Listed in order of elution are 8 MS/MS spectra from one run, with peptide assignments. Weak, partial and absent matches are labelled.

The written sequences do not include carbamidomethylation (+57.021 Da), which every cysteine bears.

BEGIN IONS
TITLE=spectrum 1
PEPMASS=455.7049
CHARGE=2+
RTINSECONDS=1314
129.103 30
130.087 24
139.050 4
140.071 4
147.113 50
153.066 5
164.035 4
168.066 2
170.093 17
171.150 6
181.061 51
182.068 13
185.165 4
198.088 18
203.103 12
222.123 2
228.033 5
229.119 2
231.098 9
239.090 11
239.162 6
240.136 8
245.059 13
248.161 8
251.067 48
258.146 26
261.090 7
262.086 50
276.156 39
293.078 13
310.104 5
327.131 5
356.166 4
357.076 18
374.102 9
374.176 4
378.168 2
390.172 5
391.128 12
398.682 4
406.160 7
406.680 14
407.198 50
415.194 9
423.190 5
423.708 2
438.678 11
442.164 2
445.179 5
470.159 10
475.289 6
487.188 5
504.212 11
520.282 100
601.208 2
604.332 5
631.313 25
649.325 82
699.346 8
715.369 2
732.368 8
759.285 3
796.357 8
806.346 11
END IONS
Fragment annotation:
  520.282 y4
  649.325 y5
  407.198 y3
  147.113 y1
  262.086 b2
  276.156 y2
  129.103 y1-H2O
  258.146 y2-H2O
  631.313 y5-H2O
  130.087 y1-NH3
  198.088 b2-CH4SO
  245.059 b2-NH3
  391.128 b3
  504.212 b4
  374.102 b3-NH3
  796.357 y6
  261.090 int(ME)
  487.188 b4-NH3
  327.131 b3-CH4SO
  390.172 y3-NH3
  356.166 int(ELM-H2O)
  374.176 int(ELM)
  398.682 y6++
  423.708 p-CH4SO++
Likeliest peptide: NM(+15.99)ELMEK
P(correct): 99%
Modifications: oxidation on M2
Precursor mass error: +1.8 ppm

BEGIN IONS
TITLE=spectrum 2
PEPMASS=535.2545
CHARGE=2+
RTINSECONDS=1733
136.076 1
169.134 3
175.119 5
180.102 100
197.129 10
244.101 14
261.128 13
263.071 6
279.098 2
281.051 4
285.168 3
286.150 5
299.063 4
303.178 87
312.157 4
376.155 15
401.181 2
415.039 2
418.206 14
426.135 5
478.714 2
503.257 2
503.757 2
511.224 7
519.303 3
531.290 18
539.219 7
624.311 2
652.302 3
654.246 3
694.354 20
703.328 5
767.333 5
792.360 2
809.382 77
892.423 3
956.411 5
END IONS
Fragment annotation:
  303.178 y2
  809.382 y6
  694.354 y5
  531.290 y4
  376.155 b3
  418.206 y3
  261.128 b2
  197.129 b2-CH4SO
  511.224 a4
  539.219 b4
  263.071 int(M(+15.99)D)
  956.411 y7
  175.119 y1
  767.333 b6
  703.328 b6-CH4SO
  286.150 y2-NH3
  426.135 int(M(+15.99)DY)
  312.157 b3-CH4SO
  285.168 y2-H2O
  892.423 y7-CH4SO
  652.302 b5
  792.360 y6-NH3
  503.757 p-CH4SO++ 13C
  503.257 p-CH4SO++
  279.098 int(DY)
  401.181 y3-NH3
  478.714 y7++
  624.311 a5
  136.076 imm Y
Likeliest peptide: LM(+15.99)DYIDQR
P(correct): 99%
Modifications: oxidation on M2
Precursor mass error: +3.2 ppm

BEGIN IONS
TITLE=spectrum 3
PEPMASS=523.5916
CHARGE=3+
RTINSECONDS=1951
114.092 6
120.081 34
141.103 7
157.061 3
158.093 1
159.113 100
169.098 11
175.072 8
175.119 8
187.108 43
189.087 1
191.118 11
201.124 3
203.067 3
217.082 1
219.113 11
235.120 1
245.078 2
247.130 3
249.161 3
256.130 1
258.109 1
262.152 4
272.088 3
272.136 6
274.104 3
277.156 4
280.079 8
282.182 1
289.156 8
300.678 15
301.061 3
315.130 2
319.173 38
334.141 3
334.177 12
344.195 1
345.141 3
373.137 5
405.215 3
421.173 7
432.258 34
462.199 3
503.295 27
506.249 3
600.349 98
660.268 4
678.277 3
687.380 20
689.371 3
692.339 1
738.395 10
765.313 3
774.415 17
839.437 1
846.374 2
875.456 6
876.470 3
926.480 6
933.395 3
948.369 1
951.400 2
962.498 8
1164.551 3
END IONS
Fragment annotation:
  159.113 a2
  600.349 y6
  187.108 b2
  319.173 y3
  120.081 imm F
  432.258 y4
  503.295 y5
  687.380 y7
  774.415 y8
  300.678 y6++
  334.177 b3
  191.118 int(FA-CO)
  169.098 b2-H2O
  219.113 int(FA)
  175.119 y1
  962.498 y10
  175.072 int(SS)
  421.173 int(FAN(+0.98)S)
  875.456 y9
  262.152 y2
  157.061 int(SS-H2O)
  1164.551 y12
  405.215 b4
  274.104 int(AN(+0.98)S)
  203.067 int(N(+0.98)S)
  334.141 int(FAN(+0.98))
  951.400 b10-H2O
  189.087 int(ST)
  256.130 int(SPA)
  282.182 int(PAL)
  344.195 y7++
  158.093 y1-NH3
Likeliest peptide: SVFAN(+0.98)SSTSSPALGSR
P(correct): 99%
Modifications: deamidation on N5
Precursor mass error: +3.3 ppm

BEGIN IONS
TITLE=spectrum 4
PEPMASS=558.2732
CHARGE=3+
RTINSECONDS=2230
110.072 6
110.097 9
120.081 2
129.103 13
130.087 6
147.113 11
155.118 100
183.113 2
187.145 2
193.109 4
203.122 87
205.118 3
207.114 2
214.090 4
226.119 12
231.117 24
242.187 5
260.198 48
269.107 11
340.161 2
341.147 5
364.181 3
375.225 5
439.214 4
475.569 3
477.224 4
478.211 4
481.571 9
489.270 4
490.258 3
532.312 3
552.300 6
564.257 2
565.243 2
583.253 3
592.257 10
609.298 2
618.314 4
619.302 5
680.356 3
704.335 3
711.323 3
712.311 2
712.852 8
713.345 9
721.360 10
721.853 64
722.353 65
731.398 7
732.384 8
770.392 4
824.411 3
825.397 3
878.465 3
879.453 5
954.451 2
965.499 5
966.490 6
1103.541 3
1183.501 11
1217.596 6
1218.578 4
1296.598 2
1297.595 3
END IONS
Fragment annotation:
  203.122 a2
  722.353 y12++ 13C
  721.853 y12++
  260.198 y2
  231.117 b2
  129.103 y1-H2O
  226.119 int(PQ)
  147.113 y1
  481.571 y12+++
  713.345 y12-NH3++
  712.852 y12-H2O++
  731.398 y6
  110.072 imm H
  130.087 y1-NH3
  1217.596 y10
  965.499 y8
  341.147 int(PQN(+0.98))
  242.187 y2-H2O
  375.225 y3
  618.314 y5
  489.270 y4
  878.465 y7
  712.311 int(PQN(+0.98)HSF)
  565.243 int(PQN(+0.98)HS)
  120.081 imm F
  609.298 y10++
Likeliest peptide: VMPQN(+0.98)HSFLENDLK
P(correct): 70%
Close rivals: VMPQNHSFLEN(+0.98)DLK (25%)
Too few site-determining ions to place the modification firmly.

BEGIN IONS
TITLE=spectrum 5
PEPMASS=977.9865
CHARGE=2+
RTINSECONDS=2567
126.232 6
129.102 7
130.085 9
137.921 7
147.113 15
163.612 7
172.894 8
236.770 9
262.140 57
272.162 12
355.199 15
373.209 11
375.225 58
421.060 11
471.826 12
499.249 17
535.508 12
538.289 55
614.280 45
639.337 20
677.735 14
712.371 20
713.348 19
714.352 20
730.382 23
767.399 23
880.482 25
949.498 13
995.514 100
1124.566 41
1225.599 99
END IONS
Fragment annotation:
  995.514 y8
  1225.599 y10
  375.225 y3
  262.140 y2
  538.289 y4
  614.280 b7-NH3
  880.482 y7
  767.399 y6
  730.382 b8
  639.337 y5
  712.371 b8-H2O
  713.348 b8-NH3
  499.249 b6-H2O
  147.113 y1
  355.199 b4-H2O
  272.162 b3
  373.209 b4
  130.085 y1-NH3
  129.102 y1-H2O
Likeliest peptide: TGLTSGNVTEN(+0.98)LQTYIDK
P(correct): 99%
Modifications: deamidation on N11
Precursor mass error: +2.7 ppm

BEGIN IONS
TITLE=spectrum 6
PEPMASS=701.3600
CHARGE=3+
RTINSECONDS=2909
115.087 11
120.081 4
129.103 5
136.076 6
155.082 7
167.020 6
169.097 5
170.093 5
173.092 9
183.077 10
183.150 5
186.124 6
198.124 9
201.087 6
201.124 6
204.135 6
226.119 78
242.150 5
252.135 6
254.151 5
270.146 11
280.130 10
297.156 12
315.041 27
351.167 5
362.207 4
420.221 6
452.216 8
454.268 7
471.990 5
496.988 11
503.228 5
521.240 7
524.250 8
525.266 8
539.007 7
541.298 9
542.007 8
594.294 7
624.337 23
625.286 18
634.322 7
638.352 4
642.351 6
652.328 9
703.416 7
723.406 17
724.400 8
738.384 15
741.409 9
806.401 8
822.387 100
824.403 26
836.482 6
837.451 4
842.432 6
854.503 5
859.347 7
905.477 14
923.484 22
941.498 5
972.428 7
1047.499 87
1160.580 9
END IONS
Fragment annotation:
  822.387 y8
  1047.499 y10
  226.119 int(PQ)
  923.484 b10-H2O
  270.146 a3
  280.130 b3-H2O
  183.077 b2-H2O
  1160.580 y11
  198.124 int(PQ-CO)
  652.328 b7-H2O
  541.298 int(PATSIA)
  173.092 a2
  524.250 y10++
  452.216 b5-H2O
  594.294 y6
  201.087 b2
  186.124 y2-H2O
  842.432 b9
  201.124 int(SI)
  204.135 y2
  169.097 int(AP)
  129.103 y1-H2O
  941.498 b10
  351.167 b4-H2O
Likeliest peptide: EAPATSIATVLPQPMTSAMGK as its M+1 isotope
P(correct): 90%
Modifications: none

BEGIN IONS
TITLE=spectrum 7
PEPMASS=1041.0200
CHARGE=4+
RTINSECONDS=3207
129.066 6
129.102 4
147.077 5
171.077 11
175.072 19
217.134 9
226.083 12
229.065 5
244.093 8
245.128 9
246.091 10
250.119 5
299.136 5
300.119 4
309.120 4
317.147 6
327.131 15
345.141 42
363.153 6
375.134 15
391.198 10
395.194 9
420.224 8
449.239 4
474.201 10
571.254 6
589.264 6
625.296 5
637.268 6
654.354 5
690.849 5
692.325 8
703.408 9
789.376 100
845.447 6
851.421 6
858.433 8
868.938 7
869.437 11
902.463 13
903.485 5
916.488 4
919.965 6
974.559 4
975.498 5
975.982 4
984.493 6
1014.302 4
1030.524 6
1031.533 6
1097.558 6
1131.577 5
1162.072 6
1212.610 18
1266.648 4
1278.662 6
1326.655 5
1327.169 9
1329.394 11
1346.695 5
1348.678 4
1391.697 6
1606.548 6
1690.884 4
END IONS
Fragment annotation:
  789.376 y8
  345.141 b4-H2O
  175.072 b2
  1212.610 y22++
  902.463 y9
  869.437 y16++
  245.128 int(PF)
  217.134 int(PF-CO)
  395.194 y8++
  692.325 y7
  244.093 b3-H2O
  868.938 b17++
  317.147 int(STQ)
  363.153 b4
  1097.558 b21++
  1031.533 y19-H2O++
  1278.662 b12
  1162.072 y21++
  589.264 b6-H2O
  919.965 y17++
  1030.524 y10
  147.077 a2
  299.136 int(STQ-H2O)
  1346.695 y13
  1131.577 y11
  975.498 y18-NH3++
  449.239 y4
  1266.648 y35+++
  129.102 y1-H2O
Likeliest peptide: SSSTPFPFRTGLTSGNVTENLQTYIDKSTQLPGGENSTK as its M+1 isotope
P(correct): 90%
Modifications: none

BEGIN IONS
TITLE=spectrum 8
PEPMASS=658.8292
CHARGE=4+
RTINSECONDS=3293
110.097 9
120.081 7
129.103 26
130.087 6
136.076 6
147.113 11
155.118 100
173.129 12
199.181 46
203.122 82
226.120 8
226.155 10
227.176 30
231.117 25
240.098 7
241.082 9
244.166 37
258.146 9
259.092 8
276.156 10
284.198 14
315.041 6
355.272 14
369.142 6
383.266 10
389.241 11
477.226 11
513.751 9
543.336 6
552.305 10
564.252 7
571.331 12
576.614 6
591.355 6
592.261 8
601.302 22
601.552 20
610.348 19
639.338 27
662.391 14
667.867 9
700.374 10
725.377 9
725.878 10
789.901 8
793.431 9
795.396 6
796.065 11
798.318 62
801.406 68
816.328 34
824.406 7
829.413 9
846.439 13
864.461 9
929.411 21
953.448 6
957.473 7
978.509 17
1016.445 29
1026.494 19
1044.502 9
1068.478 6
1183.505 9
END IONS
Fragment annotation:
  203.122 a2
  801.406 y21+++
  244.166 y2
  129.103 y1-H2O
  231.117 b2
  601.302 y21++++
  601.552 y21++++ 13C
  610.348 y11++
  978.509 y9
  662.391 y6
  846.439 y15++
  147.113 y1
  477.226 int(PQNH)
  226.155 y2-H2O
  725.878 y13++ 13C
  667.867 y12++
  864.461 y8
  793.431 y7
  829.413 b22+++
  725.377 y13++
  789.901 y14++
  564.252 int(PQNHS)
  120.081 imm F
  130.087 y1-NH3
  591.355 y5
Likeliest peptide: VMPQNHSFLEN(+0.98)DLKNAMASFLPK
P(correct): 99%
Modifications: deamidation on N11
Precursor mass error: +2.0 ppm

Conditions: Sample source (organism): Homo sapiens. Proteolysis was carried out with trypsin. Which fragmentation method? HCD.